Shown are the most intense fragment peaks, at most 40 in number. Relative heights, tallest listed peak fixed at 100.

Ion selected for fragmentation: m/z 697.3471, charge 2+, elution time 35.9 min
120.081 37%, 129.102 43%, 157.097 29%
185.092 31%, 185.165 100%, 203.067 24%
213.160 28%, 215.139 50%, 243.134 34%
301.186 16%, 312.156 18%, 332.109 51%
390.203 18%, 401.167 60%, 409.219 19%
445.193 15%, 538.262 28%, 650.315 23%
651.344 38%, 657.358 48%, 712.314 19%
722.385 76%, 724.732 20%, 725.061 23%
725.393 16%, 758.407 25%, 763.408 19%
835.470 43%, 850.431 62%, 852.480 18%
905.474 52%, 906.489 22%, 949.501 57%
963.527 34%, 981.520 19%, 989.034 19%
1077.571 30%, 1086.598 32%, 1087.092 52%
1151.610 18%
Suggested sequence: SDEIVSIFSDGPK
Match probability: 99%
Molecular formula: C61H96N14O23
Calculated monoisotopic mass: 1392.6773 Da
Intensity explained: 24%
Source protein: DUF4835 domain-containing protein (Celly_3290, F0RF90)
Location: 258-270
Taxon: Cellulophaga lytica
Order taken from the database: S1-D2, S6-I7, F8-D10, G11-K13
Matched peaks: 120.081 immonium F, 129.102 y1-H2O, 203.067 b2, 301.186 y3, 332.109 b3, 445.193 b4, 650.315 y6, 850.431 y8, 949.501 y9
Apparently also in the isolation window: VIPSTDPVDLEKVADKNGAIALEFSR/4 at m/z 696.88, with 213.160 b2, 409.219 y3, 538.262 y4, 651.344 y5, 722.385 y6, 835.470 y7, 963.527 y9, 1077.571 y10

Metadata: The study covers Cellulophaga lytica and Pseudosulfitobacter pseudonitzschiae. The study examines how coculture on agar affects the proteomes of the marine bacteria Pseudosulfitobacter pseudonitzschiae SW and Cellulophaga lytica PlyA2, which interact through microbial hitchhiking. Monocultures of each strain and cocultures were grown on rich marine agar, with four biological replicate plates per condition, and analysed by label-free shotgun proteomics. Sample details: material: cells from agar colonies; medium: RMAR agar (1.2% agar). Cleaved with trypsin. Data were collected with HCD fragmentation on Orbitrap Exploris 480.